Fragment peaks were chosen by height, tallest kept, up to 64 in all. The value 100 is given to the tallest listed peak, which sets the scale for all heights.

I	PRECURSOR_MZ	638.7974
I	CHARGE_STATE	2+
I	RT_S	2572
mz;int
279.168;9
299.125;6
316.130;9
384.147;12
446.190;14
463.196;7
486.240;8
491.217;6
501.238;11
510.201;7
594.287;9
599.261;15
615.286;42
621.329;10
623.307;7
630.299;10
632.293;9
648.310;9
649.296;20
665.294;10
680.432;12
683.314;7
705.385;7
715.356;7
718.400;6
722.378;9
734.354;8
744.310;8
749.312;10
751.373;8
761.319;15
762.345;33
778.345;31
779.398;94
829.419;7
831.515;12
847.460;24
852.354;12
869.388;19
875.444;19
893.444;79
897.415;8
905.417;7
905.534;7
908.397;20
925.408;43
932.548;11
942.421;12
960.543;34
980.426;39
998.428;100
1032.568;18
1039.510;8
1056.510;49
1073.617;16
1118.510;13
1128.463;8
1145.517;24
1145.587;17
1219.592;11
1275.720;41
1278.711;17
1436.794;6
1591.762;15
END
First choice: GYYNGKWEFL, 0.99
Modifications: none; Calculated mass: 1275.5924 Da; Error: -9.5 ppm; Explained intensity: 47%; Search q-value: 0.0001; From protein: ADP-ribosylhydrolase ARH1 (ADPRH, P54922); Observed mass: 1275.580 Da
Fragment ions: 279.168 is y2 +FL, 594.287 is y4 +WE, 722.378 is y5 +K, 779.398 is y6 +G, 893.444 is y7 +N, 1056.510 is y8 +Y, 1219.592 is y9 +Y, 384.147 is b3 +GYY, 683.314 is b6 +NGK, 869.388 is b7 +W, 998.428 is b8 +E, 1145.517 is b9 +F, 875.444 is y7-18, 665.294 is b6-18, 852.354 is b7-17, 980.426 is b8-18, 491.217 is b8-17^2, 1128.463 is b9-17, 630.299 is p-17^2, 316.130 is internal WE, 463.196 is internal WEF, 486.240 is internal NGKW, 501.238 is internal GKWE

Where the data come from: Sample origin: Homo sapiens. The sample: material: pleural effusion cells; clinical group: epithelioid malignant pleural mesothelioma; extract: HLA class I peptides (W6/32 immunoprecipitation). Sample preparation did not include digestion with a protease. Source instrument: Bruker Daltonics timsTOF series.